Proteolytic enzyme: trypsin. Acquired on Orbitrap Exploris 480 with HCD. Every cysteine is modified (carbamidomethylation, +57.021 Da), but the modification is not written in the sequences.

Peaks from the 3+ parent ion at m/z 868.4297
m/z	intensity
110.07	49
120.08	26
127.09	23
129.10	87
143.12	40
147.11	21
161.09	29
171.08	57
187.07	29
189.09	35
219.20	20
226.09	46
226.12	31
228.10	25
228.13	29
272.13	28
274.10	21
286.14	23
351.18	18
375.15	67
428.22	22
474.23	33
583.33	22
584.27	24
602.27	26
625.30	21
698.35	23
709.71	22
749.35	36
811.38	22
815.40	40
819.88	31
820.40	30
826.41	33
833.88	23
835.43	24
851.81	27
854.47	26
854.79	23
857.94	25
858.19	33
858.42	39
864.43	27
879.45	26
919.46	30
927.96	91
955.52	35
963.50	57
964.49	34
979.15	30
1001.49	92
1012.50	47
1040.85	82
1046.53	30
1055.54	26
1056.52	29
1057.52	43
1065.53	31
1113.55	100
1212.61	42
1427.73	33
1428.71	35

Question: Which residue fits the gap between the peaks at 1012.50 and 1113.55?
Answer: The match is threonine (T): gap 101.05, residue mass 101.05.

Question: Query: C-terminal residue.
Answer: K, that is, lysine.

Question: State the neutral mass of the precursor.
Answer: 2602.267 Da, the result of (m/z minus 1.00728) times 3.

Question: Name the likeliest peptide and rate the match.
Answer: TSGEVQFPTTQSQVTSVQDHIDAK [99%]

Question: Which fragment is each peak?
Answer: y10 1113.55, y18^2 1001.49, y17^2 927.96, y1-18 129.10, b4 375.15, b2-18 171.08, immonium H 110.07, y9 1012.50, y11 1212.61, b7 749.35, b2 189.09, y7 826.41, y13 1427.73, b5 474.23, y19^2 1065.53, y15-17^2 820.40, y17-17^2 919.46, a2 161.09, internal GE 187.07, y19-18^2 1056.52, internal VQ 228.13, immonium F 120.08, y16^2 879.45, b6 602.27, b3-18 228.10, b6-18 584.27, y6 698.35, internal GEV 286.14, y5 583.33, internal PTTQ 428.22, y1 147.11, internal SGE 274.10

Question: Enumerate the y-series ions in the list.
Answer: y1, y5, y6, y7, y9, y10, y11, y13, y16, y17, y18 and y19.

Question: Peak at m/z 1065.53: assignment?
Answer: m/z 1065.53 is due to y19^2, that is, the last 19 residues (QFPTTQSQVTSVQDHIDAK), charge 2+.